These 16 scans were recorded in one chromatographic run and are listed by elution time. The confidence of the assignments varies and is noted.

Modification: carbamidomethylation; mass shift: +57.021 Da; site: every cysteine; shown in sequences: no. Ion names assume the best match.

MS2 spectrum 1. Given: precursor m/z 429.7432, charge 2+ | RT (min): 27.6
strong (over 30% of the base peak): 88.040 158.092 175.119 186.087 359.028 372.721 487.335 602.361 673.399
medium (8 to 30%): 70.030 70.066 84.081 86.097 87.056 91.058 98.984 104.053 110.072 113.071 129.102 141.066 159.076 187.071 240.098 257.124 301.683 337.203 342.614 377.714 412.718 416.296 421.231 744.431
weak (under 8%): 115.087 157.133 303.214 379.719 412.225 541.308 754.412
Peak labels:
imm(K-NH3) 84.08
imm(L/I) 86.10
a1 87.06
imm(D) 88.04
a2 158.09
internal AD-CO 159.08
y1 175.12
b2 186.09
internal AD 187.07
b3-NH3 240.10
b3 257.12
y5²⁺ 301.68
y2 303.21
y6²⁺ 337.20
y7²⁺ 372.72
y3 416.30
precursor-NH3²⁺ 421.23
y4 487.34
y5 602.36
y6 673.40
y7 744.43
Sequences that fit:
1. NAADALKR: 99%
PTMs: none; Cleavages seen: 7 of 7; Neutral mass: 857.472 Da

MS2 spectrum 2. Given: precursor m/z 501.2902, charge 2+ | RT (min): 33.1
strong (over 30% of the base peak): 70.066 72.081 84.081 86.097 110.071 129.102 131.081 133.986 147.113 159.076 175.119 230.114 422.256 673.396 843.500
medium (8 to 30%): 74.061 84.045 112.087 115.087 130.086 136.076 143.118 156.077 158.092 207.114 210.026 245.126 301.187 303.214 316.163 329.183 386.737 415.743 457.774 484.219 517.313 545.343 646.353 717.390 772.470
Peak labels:
imm(V) 72.08
imm(E-H2O) 84.05
imm(K-NH3) 84.08
imm(L/I) 86.10
imm(R-NH3) 112.09
a2 131.08
y1-NH3 158.09
b2 159.08
y1 175.12
b3 230.11
a4 301.19
y2 303.21
b4 329.18
y6²⁺ 386.74
y7²⁺ 422.26
y8²⁺ 457.77
y4 545.34
y5 673.40
y6 772.47
y7 843.50
Sequences that fit:
1. SAAVQELKR: 99%
PTMs: none; Cleavages seen: 7 of 8; Neutral mass: 1000.566 Da

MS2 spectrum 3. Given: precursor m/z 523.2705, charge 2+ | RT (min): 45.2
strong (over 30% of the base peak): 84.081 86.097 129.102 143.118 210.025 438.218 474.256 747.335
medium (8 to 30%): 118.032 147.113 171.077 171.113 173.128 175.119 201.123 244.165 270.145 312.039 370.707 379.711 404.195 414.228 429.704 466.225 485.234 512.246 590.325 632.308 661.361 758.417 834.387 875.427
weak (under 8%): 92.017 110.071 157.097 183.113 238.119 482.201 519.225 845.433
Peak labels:
imm(K-NH3) 84.08
imm(L/I) 86.10
y1-H2O 129.10
a2 143.12
y1 147.11
b2 171.11
y2 244.17
y3 404.20
y7-NH3²⁺ 429.70
y7²⁺ 438.22
y4 519.23
y5 632.31
y6 747.34
y7 875.43
Sequences that fit:
1. GIKDLDCPK: 99%
PTMs: only the fixed ones; Cleavages seen: 7 of 8; Neutral mass: 1044.526 Da

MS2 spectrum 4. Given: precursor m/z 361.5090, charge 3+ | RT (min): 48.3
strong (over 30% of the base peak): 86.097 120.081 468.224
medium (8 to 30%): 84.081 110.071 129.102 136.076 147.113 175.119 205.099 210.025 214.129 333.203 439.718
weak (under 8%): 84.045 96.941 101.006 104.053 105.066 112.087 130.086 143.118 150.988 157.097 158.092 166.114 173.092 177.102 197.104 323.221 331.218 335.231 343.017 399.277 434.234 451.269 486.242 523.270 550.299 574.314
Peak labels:
imm(R-NH3) 112.09
imm(F) 120.08
y1-NH3 158.09
y2²⁺ 166.11
y1 175.12
a2 177.10
b2 205.10
y2 331.22
y9²⁺ 439.72
y10²⁺ 468.22
y4-NH3 486.24
Sequences that fit:
1. FGGGGGFGDRR: 90%
PTMs: none; Cleavages seen: 4 of 10; Neutral mass: 1081.505 Da

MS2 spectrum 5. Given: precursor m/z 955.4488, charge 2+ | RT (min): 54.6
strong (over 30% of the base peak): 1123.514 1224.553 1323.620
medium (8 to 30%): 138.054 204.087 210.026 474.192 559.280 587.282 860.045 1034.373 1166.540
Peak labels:
b5 474.19
a6 559.28
b6 587.28
y11 1123.51
y12 1224.55
y13 1323.62
Sequences that fit:
1. SSANNIVTGSTSSHMTTSK: 60%
Neutral mass: 1908.883 Da

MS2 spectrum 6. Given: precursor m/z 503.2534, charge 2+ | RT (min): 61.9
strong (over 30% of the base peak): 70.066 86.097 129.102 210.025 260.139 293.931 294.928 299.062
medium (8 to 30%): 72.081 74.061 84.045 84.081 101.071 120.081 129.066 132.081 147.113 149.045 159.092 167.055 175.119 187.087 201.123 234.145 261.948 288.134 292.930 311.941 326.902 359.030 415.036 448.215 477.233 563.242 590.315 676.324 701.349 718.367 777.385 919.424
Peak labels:
a1 74.06
imm(Q-NH3) 84.05
imm(K-NH3) 84.08
imm(L/I) 86.10
imm(Q) 101.07
y1-H2O 129.10
y1 147.11
imm(W) 159.09
y2 234.15
a2 260.14
b2 288.13
y4 477.23
y5 590.32
y6-NH3 701.35
y6 718.37
Sequences that fit:
1. TWQIQDSK: 99%
PTMs: none; Cleavages seen: 5 of 7; Neutral mass: 1004.492 Da

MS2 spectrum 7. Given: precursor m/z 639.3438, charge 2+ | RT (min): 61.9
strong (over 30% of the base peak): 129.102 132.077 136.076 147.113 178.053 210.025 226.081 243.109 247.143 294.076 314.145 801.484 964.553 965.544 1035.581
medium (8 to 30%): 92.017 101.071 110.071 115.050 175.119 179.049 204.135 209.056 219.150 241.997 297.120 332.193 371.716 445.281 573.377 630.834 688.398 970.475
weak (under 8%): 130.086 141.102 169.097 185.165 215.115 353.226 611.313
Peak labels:
imm(Q) 101.07
y1-H2O 129.10
y1-NH3 130.09
imm(Y) 136.08
y1 147.11
y2 204.14
a2 215.12
b2-NH3 226.08
b2 243.11
b3-NH3 297.12
b3 314.15
y3 332.19
y4 445.28
y5 573.38
precursor-NH3²⁺ 630.83
y6 688.40
y7 801.48
y8 964.55
y9 1035.58
Sequences that fit:
1. NQAYIDKLQGK: 99%
PTMs: none; Cleavages seen: 9 of 10; Neutral mass: 1276.673 Da

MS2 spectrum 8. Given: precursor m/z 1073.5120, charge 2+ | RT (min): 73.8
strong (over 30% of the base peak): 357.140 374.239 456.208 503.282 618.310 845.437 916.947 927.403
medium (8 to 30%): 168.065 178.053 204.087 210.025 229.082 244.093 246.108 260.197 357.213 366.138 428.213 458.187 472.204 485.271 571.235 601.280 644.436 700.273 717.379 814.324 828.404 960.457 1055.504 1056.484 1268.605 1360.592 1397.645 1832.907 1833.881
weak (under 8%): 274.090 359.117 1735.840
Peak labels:
y2 260.20
b6-H2O 618.31
y18²⁺ 916.95
y13 1268.61
y14 1397.65
y17 1735.84
y18 1832.91
Sequences that fit:
1. GQQPPQLENSTSSAESSSALK: 90%
PTMs: none; Cleavages seen: 5 of 20; Neutral mass: 2145.009 Da

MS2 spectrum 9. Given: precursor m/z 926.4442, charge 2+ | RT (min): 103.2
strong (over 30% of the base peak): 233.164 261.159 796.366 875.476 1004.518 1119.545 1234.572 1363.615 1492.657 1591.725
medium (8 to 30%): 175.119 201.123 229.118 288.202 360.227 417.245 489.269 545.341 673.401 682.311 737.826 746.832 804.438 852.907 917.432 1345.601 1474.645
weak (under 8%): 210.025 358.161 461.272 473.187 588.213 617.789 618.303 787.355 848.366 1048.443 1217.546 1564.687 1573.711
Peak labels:
y1 175.12
internal VE-CO 201.12
internal VE 229.12
a2 233.16
b2 261.16
y2 288.20
internal VEE 358.16
b3 360.23
y3 417.25
a4 461.27
internal VEED 473.19
b4 489.27
y4 545.34
y10²⁺ 617.79
y5 673.40
y11²⁺ 682.31
y12-H2O²⁺ 737.83
y12²⁺ 746.83
y13-H2O²⁺ 787.36
y13²⁺ 796.37
y6 804.44
b7 848.37
y14²⁺ 852.91
y7 875.48
precursor-H2O²⁺ 917.43
y8 1004.52
b9 1048.44
y9 1119.55
y10-NH3 1217.55
y10 1234.57
y11-H2O 1345.60
y11 1363.62
y12-H2O 1474.65
y12 1492.66
b13 1564.69
y13-H2O 1573.71
y13 1591.73
Sequences that fit:
1. FIVEEDDEAMQKELR: 99%
PTMs: none; Cleavages seen: 14 of 14; Neutral mass: 1850.874 Da

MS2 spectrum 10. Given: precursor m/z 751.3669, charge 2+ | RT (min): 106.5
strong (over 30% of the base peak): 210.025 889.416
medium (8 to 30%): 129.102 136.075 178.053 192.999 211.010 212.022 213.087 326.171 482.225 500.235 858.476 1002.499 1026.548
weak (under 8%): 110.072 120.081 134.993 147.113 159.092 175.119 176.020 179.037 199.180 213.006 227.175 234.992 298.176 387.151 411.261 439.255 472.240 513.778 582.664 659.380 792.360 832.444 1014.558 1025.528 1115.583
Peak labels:
imm(W) 159.09
y1 175.12
internal PDI 326.17
b4 387.15
internal PDII 439.26
a5 472.24
b5-H2O 482.23
b5 500.24
y7 792.36
y8 889.42
y9 1002.50
y10 1115.58
Sequences that fit:
1. SSPDIIPGGEWTSR: 90%
PTMs: none; Cleavages seen: 5 of 13; Neutral mass: 1500.719 Da

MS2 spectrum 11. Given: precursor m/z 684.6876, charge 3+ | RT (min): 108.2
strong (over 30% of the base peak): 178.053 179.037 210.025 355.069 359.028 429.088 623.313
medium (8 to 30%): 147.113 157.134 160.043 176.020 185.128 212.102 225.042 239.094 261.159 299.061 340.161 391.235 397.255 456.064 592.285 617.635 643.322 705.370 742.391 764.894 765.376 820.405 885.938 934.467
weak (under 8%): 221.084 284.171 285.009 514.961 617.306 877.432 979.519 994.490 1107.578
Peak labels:
y1 147.11
a2 157.13
b2 185.13
y2 284.17
internal PNQ 340.16
y3 397.26
y16³⁺ 623.31
y5 643.32
b13²⁺ 705.37
y6 742.39
y13²⁺ 764.89
y14-NH3²⁺ 820.41
y15-NH3²⁺ 877.43
y15²⁺ 885.94
y16²⁺ 934.47
Sequences that fit:
1. IAPNQTAELEDKVMDLHK: 90%
PTMs: none; Cleavages seen: 8 of 17; Neutral mass: 2051.041 Da

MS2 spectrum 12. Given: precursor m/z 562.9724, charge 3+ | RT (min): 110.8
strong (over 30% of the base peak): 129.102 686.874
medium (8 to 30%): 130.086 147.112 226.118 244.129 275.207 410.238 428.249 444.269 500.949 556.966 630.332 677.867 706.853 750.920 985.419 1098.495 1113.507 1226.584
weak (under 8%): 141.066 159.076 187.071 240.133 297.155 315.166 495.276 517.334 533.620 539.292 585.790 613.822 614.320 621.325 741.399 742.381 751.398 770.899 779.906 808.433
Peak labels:
y1-H2O 129.10
y1-NH3 130.09
y1 147.11
a2 159.08
b2 187.07
internal DK 244.13
y2 275.21
b3-H2O 297.16
b3 315.17
b4-H2O 410.24
b4 428.25
y7²⁺ 444.27
y12³⁺ 500.95
y4 517.33
y13³⁺ 539.29
precursor-H2O³⁺ 556.97
b10²⁺ 585.79
y10-H2O²⁺ 621.33
y10²⁺ 630.33
y11-H2O²⁺ 677.87
y11²⁺ 686.87
b12²⁺ 706.85
y12²⁺ 750.92
b13²⁺ 770.90
y13²⁺ 808.43
Sequences that fit:
1. ADKLNEEVRDLEKK: 99%
PTMs: none; Cleavages seen: 8 of 13; Neutral mass: 1685.895 Da

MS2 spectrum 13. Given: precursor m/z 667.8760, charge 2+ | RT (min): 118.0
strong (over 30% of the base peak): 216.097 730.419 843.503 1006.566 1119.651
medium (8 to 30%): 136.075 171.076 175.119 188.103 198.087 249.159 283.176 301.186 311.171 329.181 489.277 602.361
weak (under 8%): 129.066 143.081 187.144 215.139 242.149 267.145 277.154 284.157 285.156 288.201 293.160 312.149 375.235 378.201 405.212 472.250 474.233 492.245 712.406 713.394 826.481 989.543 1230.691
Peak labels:
b2 129.07
imm(Y) 136.08
y1 175.12
a3 188.10
b3-H2O 198.09
b3 216.10
internal LY-CO 249.16
internal LY 277.15
a4 301.19
b4-H2O 311.17
b4 329.18
b5-H2O 474.23
b5 492.25
y6-NH3 826.48
y6 843.50
y7-NH3 989.54
y7 1006.57
y8 1119.65
Sequences that fit:
1. AGSLYRWRAVR: 75%
Neutral mass: 1333.737 Da

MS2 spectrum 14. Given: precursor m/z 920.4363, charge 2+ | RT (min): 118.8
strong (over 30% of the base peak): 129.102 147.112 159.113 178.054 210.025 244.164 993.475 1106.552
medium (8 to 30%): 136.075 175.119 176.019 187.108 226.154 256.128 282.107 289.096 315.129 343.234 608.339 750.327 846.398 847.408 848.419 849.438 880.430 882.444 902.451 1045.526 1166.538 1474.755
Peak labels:
y1-H2O 129.10
y1 147.11
y2-H2O 226.15
y2 244.16
b4-H2O 315.13
y3 343.23
y7 846.40
b8 847.41
y14²⁺ 848.42
y8 993.48
y9 1106.55
Sequences that fit:
1. GSSTCQLIFEDCVVPK: 90%
PTMs: only the fixed ones; Cleavages seen: 7 of 15; Neutral mass: 1838.858 Da

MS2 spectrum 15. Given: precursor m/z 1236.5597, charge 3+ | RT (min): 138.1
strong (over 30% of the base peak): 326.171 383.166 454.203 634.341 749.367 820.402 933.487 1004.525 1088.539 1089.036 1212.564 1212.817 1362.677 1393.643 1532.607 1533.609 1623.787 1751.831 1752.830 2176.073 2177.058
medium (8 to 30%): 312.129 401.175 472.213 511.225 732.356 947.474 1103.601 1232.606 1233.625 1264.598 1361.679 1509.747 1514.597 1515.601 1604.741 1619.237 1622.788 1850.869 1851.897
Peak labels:
b5-H2O 312.13
internal PDL 326.17
b6-H2O 383.17
b6 401.18
b7-H2O 454.20
b7 472.21
b8-H2O 511.23
y5 634.34
y6 749.37
y7 820.40
y8 933.49
y9 1004.53
y19²⁺ 1088.54
y19²⁺+i 1089.04
y10 1103.60
y12 1361.68
y12+i 1362.68
b19-H2O 1514.60
b19-H2O+i 1515.60
b19 1532.61
b19+i 1533.61
y14 1622.79
y14+i 1623.79
y15 1751.83
y15+i 1752.83
y19 2176.07
y19+i 2177.06
Sequences that fit:
1. SGAGGAAGSSAADAGDDDVPDLVENFEEVAIADTKEEK: 90%
PTMs: none; Cleavages seen: 12 of 37; Neutral mass: 3706.657 Da

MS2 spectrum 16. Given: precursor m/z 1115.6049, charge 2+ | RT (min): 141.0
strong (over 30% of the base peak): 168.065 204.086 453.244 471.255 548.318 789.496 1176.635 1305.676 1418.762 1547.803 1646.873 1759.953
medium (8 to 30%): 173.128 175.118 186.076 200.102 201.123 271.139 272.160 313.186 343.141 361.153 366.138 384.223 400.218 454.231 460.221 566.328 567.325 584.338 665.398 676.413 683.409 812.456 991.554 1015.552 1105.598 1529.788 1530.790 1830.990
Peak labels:
a2 173.13
y1 175.12
internal AQ 200.10
b2 201.12
internal AQA 271.14
b3 272.16
internal IAQ 313.19
internal IAQA 384.22
b4 400.22
b5-H2O 453.24
b5-NH3 454.23
b5 471.26
y4 548.32
b6-H2O 566.33
b6 584.34
b7-H2O 665.40
y5 676.41
b7 683.41
y6 789.50
b8 812.46
y8 991.55
y18²⁺ 1015.55
y9 1105.60
y10 1176.64
y11 1305.68
y12 1418.76
y13-H2O 1529.79
y13-H2O+i 1530.79
y13 1547.80
y14 1646.87
y15 1759.95
y16 1830.99
Sequences that fit:
1. SIAQALVELEANSDLKPYLR: 99%
PTMs: none; Cleavages seen: 15 of 19; Neutral mass: 2229.195 Da

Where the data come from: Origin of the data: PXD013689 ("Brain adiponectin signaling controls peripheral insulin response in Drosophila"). Taxonomy: Drosophila melanogaster. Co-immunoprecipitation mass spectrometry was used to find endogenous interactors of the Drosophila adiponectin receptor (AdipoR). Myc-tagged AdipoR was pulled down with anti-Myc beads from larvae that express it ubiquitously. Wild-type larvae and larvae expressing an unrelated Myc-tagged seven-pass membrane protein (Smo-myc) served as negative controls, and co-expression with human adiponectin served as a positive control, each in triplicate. Peptides were produced with trypsin as the protease. Measurements were performed with Q Exactive as the instrument.